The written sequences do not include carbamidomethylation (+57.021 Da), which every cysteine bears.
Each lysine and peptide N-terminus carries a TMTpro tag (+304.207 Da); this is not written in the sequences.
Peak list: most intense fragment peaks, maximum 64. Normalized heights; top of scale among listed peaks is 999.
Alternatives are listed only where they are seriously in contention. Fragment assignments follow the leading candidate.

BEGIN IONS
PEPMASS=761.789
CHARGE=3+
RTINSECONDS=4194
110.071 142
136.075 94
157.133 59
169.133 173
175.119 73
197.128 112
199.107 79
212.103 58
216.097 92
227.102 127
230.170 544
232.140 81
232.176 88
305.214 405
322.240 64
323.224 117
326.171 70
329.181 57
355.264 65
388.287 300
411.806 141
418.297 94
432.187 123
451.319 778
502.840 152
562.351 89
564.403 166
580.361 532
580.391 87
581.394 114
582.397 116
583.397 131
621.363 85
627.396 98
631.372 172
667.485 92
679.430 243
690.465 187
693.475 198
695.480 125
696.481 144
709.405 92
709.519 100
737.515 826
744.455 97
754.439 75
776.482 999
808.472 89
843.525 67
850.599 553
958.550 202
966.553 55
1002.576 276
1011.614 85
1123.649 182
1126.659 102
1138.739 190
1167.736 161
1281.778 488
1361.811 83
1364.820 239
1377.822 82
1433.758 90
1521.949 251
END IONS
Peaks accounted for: 451.319 [y1 +K], 580.361 [y2 +E], 679.430 [y3 +V], 776.482 [y4 +P], 1002.576 [y6 +PE], 1433.758 [y10], 737.515 [b1 +K], 850.599 [b2 +I], 502.840 [b4++ +PG], 1167.736 [b5 +Y], 1281.778 [b6 +N], 754.439 [b8++ +PE], 562.351 [y2-H2O], 1361.811 [b7-NH3], 709.519 [a1], 169.133 [internal-PV-CO], 197.128 [internal-PV], 199.107 [internal-PE-CO], 212.103 [internal-NP], 227.102 [internal-PE], 326.171 [internal-EPV], 432.187 [internal-PGYN], 136.075 [imm Y], 305.214 [tag ion]
Sequence: KIPGYNPEPVEK
Match probability: 99%
Elemental formula: C87[13C]21H174N18[15N]6O28; Calculated mass: 2282.3456 Da; Explained intensity: 55%; Backbone bonds with an ion: 9 of 11; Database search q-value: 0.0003; From protein: Nucleolar MIF4G domain-containing protein 1 (Nom1, Q3UFM5); Residues: 556-567; Taxon: Mus musculus; Measured neutral mass: 2282.345 Da; Residues the ladder does not order: P3-G4, P7-E8

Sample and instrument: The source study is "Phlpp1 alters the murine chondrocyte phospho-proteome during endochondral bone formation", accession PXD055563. Species of origin: Mus musculus. Experimental condition: material: chondrocytes; extract: total protein (unenriched); fraction: 01. The protease here was trypsin. What were the spectra measured on? Orbitrap Fusion Lumos.